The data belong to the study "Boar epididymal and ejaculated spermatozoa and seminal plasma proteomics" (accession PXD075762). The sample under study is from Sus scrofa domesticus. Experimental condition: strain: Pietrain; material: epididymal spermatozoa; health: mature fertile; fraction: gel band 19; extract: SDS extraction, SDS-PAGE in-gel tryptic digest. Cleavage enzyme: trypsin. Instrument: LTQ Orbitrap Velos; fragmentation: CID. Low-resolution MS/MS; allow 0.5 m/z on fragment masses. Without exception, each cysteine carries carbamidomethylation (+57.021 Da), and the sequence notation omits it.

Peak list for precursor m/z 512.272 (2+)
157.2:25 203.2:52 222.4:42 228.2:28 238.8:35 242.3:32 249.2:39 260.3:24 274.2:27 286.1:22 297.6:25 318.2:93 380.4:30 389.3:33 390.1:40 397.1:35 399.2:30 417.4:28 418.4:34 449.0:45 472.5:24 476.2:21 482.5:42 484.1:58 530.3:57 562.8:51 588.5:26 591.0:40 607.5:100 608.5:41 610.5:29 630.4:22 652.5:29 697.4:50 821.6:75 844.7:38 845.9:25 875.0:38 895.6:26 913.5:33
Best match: SDDVISFIK
Probability correct: 95%
Modifications: none
Calculated mass: 1022.5284 Da
Cleavages seen: 5 of 8
Measured neutral mass: 1022.529 Da
Stretches of unproven order: S1-D2, S6-F7, I8-K9
Fragment annotation: b2 = 203.2 | y2-H2O = 242.3 | y2 = 260.3 | b3 = 318.2 | y3-H2O or a4 = 389.3 | b4-H2O = 399.2 | b4 = 417.4 | b5 = 530.3 | y5 = 607.5 | y5 iso1 = 608.5 | y7 = 821.6